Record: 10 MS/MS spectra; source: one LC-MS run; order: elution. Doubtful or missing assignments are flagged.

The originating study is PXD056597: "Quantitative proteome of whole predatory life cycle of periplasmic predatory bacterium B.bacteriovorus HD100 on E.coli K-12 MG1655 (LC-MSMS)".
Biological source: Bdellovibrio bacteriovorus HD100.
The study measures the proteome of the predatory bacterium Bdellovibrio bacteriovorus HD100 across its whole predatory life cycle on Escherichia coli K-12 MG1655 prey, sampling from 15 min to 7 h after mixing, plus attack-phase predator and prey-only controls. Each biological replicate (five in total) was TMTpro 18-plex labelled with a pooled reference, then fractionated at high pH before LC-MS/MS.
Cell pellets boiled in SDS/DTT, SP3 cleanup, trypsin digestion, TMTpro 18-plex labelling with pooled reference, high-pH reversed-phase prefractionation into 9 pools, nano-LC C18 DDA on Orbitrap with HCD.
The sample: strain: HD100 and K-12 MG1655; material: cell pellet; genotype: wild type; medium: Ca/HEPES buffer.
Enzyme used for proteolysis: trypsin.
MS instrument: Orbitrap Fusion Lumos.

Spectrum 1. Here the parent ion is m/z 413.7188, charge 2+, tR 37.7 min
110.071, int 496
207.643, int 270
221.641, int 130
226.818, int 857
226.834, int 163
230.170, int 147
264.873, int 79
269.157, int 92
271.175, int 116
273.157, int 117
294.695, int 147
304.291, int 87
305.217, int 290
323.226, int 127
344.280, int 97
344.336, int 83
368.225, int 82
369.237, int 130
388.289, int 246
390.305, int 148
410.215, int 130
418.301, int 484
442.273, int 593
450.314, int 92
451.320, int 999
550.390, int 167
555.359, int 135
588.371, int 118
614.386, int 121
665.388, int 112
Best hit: no peptide assigned

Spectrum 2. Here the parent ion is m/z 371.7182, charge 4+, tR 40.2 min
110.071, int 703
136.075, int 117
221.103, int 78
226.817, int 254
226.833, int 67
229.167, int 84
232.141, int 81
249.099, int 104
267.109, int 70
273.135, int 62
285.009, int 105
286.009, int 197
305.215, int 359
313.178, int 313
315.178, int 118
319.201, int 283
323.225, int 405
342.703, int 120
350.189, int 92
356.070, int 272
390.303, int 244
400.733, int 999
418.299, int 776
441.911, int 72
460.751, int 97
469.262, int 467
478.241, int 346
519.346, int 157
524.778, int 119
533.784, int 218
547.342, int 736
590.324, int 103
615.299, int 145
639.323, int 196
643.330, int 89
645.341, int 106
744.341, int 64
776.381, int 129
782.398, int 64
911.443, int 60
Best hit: none found

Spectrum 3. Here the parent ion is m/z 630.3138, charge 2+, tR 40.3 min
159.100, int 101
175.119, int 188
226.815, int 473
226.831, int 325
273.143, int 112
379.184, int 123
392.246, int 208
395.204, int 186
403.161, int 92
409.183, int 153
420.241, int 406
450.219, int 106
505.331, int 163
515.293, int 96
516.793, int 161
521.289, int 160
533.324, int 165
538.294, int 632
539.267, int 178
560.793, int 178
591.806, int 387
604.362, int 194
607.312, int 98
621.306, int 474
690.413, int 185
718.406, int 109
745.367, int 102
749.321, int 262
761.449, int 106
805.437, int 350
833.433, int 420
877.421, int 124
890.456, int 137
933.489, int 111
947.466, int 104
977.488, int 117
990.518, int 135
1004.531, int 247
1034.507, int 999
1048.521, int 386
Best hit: unassigned

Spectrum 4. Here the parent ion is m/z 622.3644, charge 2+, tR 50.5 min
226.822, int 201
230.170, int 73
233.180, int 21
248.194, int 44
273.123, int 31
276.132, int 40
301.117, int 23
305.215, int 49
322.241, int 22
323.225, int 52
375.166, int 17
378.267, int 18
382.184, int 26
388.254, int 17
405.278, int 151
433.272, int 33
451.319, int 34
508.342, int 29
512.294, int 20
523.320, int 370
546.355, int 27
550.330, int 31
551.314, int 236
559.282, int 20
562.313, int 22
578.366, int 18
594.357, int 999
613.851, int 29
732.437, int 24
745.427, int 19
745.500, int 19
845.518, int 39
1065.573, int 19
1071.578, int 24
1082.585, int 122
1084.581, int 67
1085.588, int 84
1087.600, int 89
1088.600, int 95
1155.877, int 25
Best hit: (tmtpro)-QIWLHSR 0.90
Marked peaks:
226.822, int 201 ?
230.170, int 73 ?
233.180, int 21 ?
248.194, int 44 ?
273.123, int 31 ?
276.132, int 40 ?
301.117, int 23 ?
305.215, int 49 cleaved tag
322.241, int 22 ?
323.225, int 52 ?
375.166, int 17 ?
378.267, int 18 ?
382.184, int 26 y3-NH3+
388.254, int 17 ?
405.278, int 151 a1+
433.272, int 33 b1+
451.319, int 34 ?
508.342, int 29 ?
512.294, int 20 y4+
523.320, int 370 ?
546.355, int 27 b2+
550.330, int 31 ?
551.314, int 236 ?
559.282, int 20 ?
562.313, int 22 ?
578.366, int 18 ?
594.357, int 999 ?
613.851, int 29 p-NH3++
732.437, int 24 b3+
745.427, int 19 ?
745.500, int 19 ?
845.518, int 39 b4+
1065.573, int 19 ?
1071.578, int 24 ?
1082.585, int 122 ?
1084.581, int 67 ?
1085.588, int 84 ?
1087.600, int 89 ?
1088.600, int 95 ?
1155.877, int 25 ?

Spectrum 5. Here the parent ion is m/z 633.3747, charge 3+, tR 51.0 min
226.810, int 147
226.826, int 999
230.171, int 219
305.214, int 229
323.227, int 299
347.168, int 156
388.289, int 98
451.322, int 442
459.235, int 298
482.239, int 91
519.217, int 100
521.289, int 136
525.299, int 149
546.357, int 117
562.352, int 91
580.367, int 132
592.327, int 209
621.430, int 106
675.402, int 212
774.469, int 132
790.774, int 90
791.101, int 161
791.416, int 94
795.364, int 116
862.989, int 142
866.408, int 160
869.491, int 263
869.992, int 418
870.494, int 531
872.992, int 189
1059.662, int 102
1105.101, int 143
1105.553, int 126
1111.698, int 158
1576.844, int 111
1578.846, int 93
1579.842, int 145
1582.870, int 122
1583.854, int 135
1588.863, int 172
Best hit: (tmtpro)-GYISNPQNLK(tmtpro)R 0.55
Marked peaks:
226.810, int 147 ?
226.826, int 999 ?
230.171, int 219 ?
305.214, int 229 cleaved tag
323.227, int 299 ?
347.168, int 156 ?
388.289, int 98 ?
451.322, int 442 ?
459.235, int 298 ?
482.239, int 91 ?
519.217, int 100 ?
521.289, int 136 ?
525.299, int 149 b2+
546.357, int 117 ?
562.352, int 91 ?
580.367, int 132 ?
592.327, int 209 ?
621.430, int 106 ?
675.402, int 212 ?
774.469, int 132 ?
790.774, int 90 ?
791.101, int 161 ?
791.416, int 94 ?
795.364, int 116 ?
862.989, int 142 ?
866.408, int 160 ?
869.491, int 263 ?
869.992, int 418 ?
870.494, int 531 ?
872.992, int 189 ?
1059.662, int 102 y6+
1105.101, int 143 ?
1105.553, int 126 ?
1111.698, int 158 ?
1576.844, int 111 ?
1578.846, int 93 ?
1579.842, int 145 ?
1582.870, int 122 ?
1583.854, int 135 ?
1588.863, int 172 ?

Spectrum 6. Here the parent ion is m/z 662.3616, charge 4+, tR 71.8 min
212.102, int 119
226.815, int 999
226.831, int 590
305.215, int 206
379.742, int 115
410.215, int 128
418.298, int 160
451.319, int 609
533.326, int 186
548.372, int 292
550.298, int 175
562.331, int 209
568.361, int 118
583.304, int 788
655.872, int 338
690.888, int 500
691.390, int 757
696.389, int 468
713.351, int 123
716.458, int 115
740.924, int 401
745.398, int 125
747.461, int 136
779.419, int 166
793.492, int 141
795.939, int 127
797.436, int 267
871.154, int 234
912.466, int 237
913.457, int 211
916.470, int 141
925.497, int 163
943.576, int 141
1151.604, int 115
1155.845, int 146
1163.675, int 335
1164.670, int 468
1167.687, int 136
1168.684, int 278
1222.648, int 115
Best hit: (tmtpro)-YDITQNQVAWSQFRPGK(tmtpro) 0.90
Marked peaks:
212.102, int 119 ?
226.815, int 999 ?
226.831, int 590 ?
305.215, int 206 cleaved tag
379.742, int 115 ?
410.215, int 128 ?
418.298, int 160 ?
451.319, int 609 y1+
533.326, int 186 ?
548.372, int 292 ?
550.298, int 175 ?
562.331, int 209 y7++
568.361, int 118 ?
583.304, int 788 b2+
655.872, int 338 ?
690.888, int 500 y9++
691.390, int 757 y9++ M+1
696.389, int 468 b3+
713.351, int 123 ?
716.458, int 115 ?
740.924, int 401 ?
745.398, int 125 ?
747.461, int 136 ?
779.419, int 166 b4-H2O+
793.492, int 141 ?
795.939, int 127 y11-NH3++
797.436, int 267 b4+
871.154, int 234 ?
912.466, int 237 ?
913.457, int 211 ?
916.470, int 141 ?
925.497, int 163 b5+
943.576, int 141 ?
1151.604, int 115 ?
1155.845, int 146 ?
1163.675, int 335 ?
1164.670, int 468 ?
1167.687, int 136 ?
1168.684, int 278 ?
1222.648, int 115 ?

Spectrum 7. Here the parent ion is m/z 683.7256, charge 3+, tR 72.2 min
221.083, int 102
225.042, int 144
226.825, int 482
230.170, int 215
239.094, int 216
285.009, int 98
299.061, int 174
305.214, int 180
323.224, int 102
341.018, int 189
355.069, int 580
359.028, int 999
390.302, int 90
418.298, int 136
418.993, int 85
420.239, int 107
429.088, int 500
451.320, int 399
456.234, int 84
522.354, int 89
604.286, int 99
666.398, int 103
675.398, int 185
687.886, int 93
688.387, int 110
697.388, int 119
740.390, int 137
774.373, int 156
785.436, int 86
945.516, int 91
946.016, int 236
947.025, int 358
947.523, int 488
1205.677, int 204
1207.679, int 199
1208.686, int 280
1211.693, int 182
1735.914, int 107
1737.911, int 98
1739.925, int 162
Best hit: (tmtpro)-LAADYFSEQLK(tmtpro)R 0.90
Marked peaks:
221.083, int 102 ?
225.042, int 144 ?
226.825, int 482 ?
230.170, int 215 ?
239.094, int 216 ?
285.009, int 98 ?
299.061, int 174 ?
305.214, int 180 cleaved tag
323.224, int 102 ?
341.018, int 189 ?
355.069, int 580 ?
359.028, int 999 ?
390.302, int 90 a1+
418.298, int 136 b1+
418.993, int 85 ?
420.239, int 107 ?
429.088, int 500 ?
451.320, int 399 ?
456.234, int 84 ?
522.354, int 89 ?
604.286, int 99 ?
666.398, int 103 ?
675.398, int 185 b4+
687.886, int 93 y8++
688.387, int 110 y8++ M+1
697.388, int 119 ?
740.390, int 137 ?
774.373, int 156 ?
785.436, int 86 ?
945.516, int 91 ?
946.016, int 236 ?
947.025, int 358 ?
947.523, int 488 ?
1205.677, int 204 ?
1207.679, int 199 ?
1208.686, int 280 ?
1211.693, int 182 y7+
1735.914, int 107 ?
1737.911, int 98 ?
1739.925, int 162 ?

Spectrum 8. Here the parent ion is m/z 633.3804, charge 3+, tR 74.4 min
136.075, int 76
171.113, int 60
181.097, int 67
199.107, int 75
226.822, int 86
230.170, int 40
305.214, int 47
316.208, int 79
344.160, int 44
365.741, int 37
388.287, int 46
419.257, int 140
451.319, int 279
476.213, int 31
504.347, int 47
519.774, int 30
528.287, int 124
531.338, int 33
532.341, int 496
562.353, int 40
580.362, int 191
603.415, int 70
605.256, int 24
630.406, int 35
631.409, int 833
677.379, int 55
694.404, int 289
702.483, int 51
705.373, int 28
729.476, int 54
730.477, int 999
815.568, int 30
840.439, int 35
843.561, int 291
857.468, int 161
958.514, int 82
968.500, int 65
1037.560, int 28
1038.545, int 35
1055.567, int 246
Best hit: (tmtpro)-NLVVIPTYNEK(tmtpro) 0.99
Marked peaks:
136.075, int 76 imm. Y
171.113, int 60 PT-CO internal
181.097, int 67 PT-H2O internal
199.107, int 75 PT internal
226.822, int 86 ?
230.170, int 40 ?
305.214, int 47 cleaved tag
316.208, int 79 ?
344.160, int 44 ?
365.741, int 37 ?
388.287, int 46 ?
419.257, int 140 b1+
451.319, int 279 y1+
476.213, int 31 PTYN internal
504.347, int 47 a2+
519.774, int 30 y6-NH3++
528.287, int 124 y6++
531.338, int 33 ?
532.341, int 496 b2+
562.353, int 40 y2-H2O+
580.362, int 191 y2+
603.415, int 70 a3+
605.256, int 24 PTYNE internal
630.406, int 35 ?
631.409, int 833 b3+
677.379, int 55 y3-NH3+
694.404, int 289 y3+
702.483, int 51 a4+
705.373, int 28 ?
729.476, int 54 ?
730.477, int 999 b4+
815.568, int 30 a5+
840.439, int 35 y4-NH3+
843.561, int 291 b5+
857.468, int 161 y4+
958.514, int 82 y5+
968.500, int 65 ?
1037.560, int 28 y6-H2O+
1038.545, int 35 y6-NH3+
1055.567, int 246 y6+

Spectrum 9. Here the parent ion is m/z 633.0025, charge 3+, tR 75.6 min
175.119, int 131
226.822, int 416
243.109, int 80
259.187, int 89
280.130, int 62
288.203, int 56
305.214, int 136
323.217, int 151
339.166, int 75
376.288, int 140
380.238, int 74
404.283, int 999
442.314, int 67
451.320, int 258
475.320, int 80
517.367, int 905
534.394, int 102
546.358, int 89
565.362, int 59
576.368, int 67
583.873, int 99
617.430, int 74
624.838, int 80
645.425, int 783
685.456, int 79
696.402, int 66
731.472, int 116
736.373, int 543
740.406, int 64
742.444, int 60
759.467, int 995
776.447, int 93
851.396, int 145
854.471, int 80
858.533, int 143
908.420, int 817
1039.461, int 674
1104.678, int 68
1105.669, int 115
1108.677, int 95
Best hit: (tmtpro)-VLQNVMGDGNNYLR 0.99
Marked peaks:
175.119, int 131 y1+
226.822, int 416 ?
243.109, int 80 QN internal
259.187, int 89 ?
280.130, int 62 ?
288.203, int 56 y2+
305.214, int 136 cleaved tag
323.217, int 151 ?
339.166, int 75 ?
376.288, int 140 a1+
380.238, int 74 ?
404.283, int 999 b1+
442.314, int 67 ?
451.320, int 258 ?
475.320, int 80 ?
517.367, int 905 b2+
534.394, int 102 ?
546.358, int 89 ?
565.362, int 59 ?
576.368, int 67 ?
583.873, int 99 ?
617.430, int 74 a3+
624.838, int 80 ?
645.425, int 783 b3+
685.456, int 79 ?
696.402, int 66 ?
731.472, int 116 a4+
736.373, int 543 y6+
740.406, int 64 ?
742.444, int 60 b4-NH3+
759.467, int 995 b4+
776.447, int 93 ?
851.396, int 145 y7+
854.471, int 80 ?
858.533, int 143 b5+
908.420, int 817 y8+
1039.461, int 674 y9+
1104.678, int 68 ?
1105.669, int 115 ?
1108.677, int 95 ?

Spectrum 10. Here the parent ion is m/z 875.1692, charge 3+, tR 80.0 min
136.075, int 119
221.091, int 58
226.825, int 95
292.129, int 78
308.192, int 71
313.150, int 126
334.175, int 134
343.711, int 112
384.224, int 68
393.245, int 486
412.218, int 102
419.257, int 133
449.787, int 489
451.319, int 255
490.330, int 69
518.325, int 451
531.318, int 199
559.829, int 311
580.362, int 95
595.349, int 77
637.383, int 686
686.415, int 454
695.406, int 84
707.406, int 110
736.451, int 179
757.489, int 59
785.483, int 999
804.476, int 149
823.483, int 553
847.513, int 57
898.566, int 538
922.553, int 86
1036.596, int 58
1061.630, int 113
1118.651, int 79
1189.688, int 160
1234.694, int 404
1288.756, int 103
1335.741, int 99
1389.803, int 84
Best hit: (tmtpro)-NVPAVIYGAVTPTNVSVGEK(tmtpro) 0.99
Marked peaks:
136.075, int 119 imm. Y
221.091, int 58 YG internal
226.825, int 95 ?
292.129, int 78 YGA internal
308.192, int 71 ?
313.150, int 126 PTN internal
334.175, int 134 IYG internal
343.711, int 112 ?
384.224, int 68 ?
393.245, int 486 ?
412.218, int 102 PTNV internal
419.257, int 133 b1+
449.787, int 489 ?
451.319, int 255 y1+
490.330, int 69 a2+
518.325, int 451 b2+
531.318, int 199 ?
559.829, int 311 ?
580.362, int 95 y2+
595.349, int 77 ?
637.383, int 686 y3+
686.415, int 454 b4+
695.406, int 84 ?
707.406, int 110 ?
736.451, int 179 y4+
757.489, int 59 a5+
785.483, int 999 b5+
804.476, int 149 ?
823.483, int 553 y5+
847.513, int 57 ?
898.566, int 538 b6+
922.553, int 86 y6+
1036.596, int 58 y7+
1061.630, int 113 b7+
1118.651, int 79 b8+
1189.688, int 160 b9+
1234.694, int 404 y9+
1288.756, int 103 b10+
1335.741, int 99 y10+
1389.803, int 84 b11+